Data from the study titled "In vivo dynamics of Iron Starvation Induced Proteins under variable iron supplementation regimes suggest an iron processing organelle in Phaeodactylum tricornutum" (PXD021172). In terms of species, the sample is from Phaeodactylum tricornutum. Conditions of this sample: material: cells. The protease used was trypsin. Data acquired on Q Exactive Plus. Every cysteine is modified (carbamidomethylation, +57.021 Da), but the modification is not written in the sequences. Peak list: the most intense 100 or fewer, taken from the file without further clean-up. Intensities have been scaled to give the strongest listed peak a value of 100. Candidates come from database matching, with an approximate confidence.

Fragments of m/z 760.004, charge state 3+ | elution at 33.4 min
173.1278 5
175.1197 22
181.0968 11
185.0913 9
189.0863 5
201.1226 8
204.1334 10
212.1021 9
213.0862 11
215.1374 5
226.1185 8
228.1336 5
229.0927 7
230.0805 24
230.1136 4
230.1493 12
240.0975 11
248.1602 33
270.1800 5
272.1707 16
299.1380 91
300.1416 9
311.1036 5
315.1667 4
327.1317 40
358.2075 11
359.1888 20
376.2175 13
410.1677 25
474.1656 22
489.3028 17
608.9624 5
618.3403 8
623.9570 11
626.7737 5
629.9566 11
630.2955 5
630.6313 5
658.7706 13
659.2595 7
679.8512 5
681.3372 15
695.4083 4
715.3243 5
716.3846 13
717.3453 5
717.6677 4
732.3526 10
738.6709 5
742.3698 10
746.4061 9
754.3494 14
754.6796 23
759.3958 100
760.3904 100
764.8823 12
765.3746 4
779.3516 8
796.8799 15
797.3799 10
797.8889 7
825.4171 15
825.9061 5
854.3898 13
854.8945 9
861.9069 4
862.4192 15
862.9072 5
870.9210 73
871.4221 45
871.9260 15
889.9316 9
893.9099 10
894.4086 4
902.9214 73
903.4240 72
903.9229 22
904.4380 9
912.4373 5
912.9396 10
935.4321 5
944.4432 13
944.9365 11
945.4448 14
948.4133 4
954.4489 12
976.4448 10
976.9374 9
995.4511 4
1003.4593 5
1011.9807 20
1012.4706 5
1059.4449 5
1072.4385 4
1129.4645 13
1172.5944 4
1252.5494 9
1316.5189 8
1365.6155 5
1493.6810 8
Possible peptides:
* YYM(ox)PDEEDRAM(ox)VQELQTK, probability 99%
Modified residues: oxidation on M3 and oxidation on M11; Chemical formula: C96H148N24O36S2; Calculated mass: 2276.9929 Da; Protein match: Gfo/Idh/MocA-like oxidoreductase N-terminal domain-containing protein (PHATRDRAFT_49287, B7GA38); Location: 1090-1107; Protein's organism: Phaeodactylum tricornutum; Measured neutral mass: 2276.990 Da; Residues the ladder does not order: E7-V12, T17-K18
Interpreted peaks:
230.1493 → y(2)-H2O
248.1602 → y(2)
299.1380 → a(2)
300.1416 → a(2) iso1
327.1317 → b(2)
358.2075 → y(3)-H2O
359.1888 → y(3)-NH3
376.2175 → y(3)
410.1677 → b(3)-CH4SO
474.1656 → b(3)
489.3028 → y(4)
618.3403 → y(5)
732.3526 → y(12)++
738.6709 → precursor-CH4SO+++
746.4061 → y(6)
764.8823 → y(13)-CH4SO++
796.8799 → y(13)++
797.3799 → y(13)++ iso1
797.8889 → y(13)++ iso2
854.3898 → y(14)++
854.8945 → y(14)++ iso1
870.9210 → y(15)-CH4SO++
871.4221 → y(15)-CH4SO++ iso1
871.9260 → y(15)-CH4SO++ iso2
893.9099 → y(15)-H2O++
894.4086 → y(15)-H2O++ iso1
902.9214 → y(15)++
903.4240 → y(15)++ iso1
903.9229 → y(15)++ iso2
944.4432 → y(16)-CH4SO++
944.9365 → y(16)-CH4SO++ iso1
945.4448 → y(16)-CH4SO++ iso2
976.4448 → y(16)++